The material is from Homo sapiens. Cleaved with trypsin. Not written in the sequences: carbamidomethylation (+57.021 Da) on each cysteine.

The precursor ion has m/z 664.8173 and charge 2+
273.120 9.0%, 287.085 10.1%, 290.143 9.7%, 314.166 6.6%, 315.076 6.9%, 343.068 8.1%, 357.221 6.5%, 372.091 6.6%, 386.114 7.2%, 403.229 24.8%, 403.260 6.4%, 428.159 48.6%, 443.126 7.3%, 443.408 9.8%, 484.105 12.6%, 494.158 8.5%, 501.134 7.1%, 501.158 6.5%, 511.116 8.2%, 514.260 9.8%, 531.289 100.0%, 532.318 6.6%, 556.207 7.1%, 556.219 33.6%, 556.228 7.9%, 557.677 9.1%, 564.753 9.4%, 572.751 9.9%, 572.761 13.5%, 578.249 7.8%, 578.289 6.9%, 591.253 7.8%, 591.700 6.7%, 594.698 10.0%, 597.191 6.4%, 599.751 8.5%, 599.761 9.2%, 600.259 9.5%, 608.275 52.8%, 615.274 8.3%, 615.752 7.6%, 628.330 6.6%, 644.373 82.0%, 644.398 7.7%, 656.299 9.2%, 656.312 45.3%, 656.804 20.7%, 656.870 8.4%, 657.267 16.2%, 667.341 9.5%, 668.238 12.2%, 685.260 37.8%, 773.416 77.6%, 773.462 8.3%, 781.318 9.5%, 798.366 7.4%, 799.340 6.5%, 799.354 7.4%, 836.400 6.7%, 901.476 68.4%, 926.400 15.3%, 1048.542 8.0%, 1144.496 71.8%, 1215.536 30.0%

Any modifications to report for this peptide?
Yes, phosphorylation on Y3.

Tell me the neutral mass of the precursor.
Neutral mass: 1327.620 Da; formula: (m/z − 1.00728) × 2.

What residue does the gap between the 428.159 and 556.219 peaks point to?
The two peaks differ by 128.060; this matches glutamine (Q), residue mass 128.059.

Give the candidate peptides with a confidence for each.
1) LAY[+79.9663]QELQIDR [confident]

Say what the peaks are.
290.14 y2+ | 403.23 y3+ | 531.29 y4+ | 644.37 y5+ | 773.42 y6+ | 901.48 y7+ | 1144.50 y8+ | 572.75 y8++ | 1215.54 y9+ | 608.28 y9++ | 428.16 b3+ | 556.22 b4+ | 685.26 b5+ | 926.40 b7+ | 273.12 y2-NH3+ | 514.26 y4-NH3+ | 599.76 y9-NH3++ | 668.24 b5-NH3+ | 781.32 b6-NH3+ | 657.27 a5+ | 656.30 precursor-NH3++ | 315.08 int(AY[+79.9663]) | 600.26 y9-NH3++ isotope

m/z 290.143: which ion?
m/z 290.143 is identified as y2+, representing the last 2 residues (DR), charge 1+.

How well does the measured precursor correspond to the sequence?
The calculated m/z equals 664.8159; accordingly, the error equals +2.0 ppm.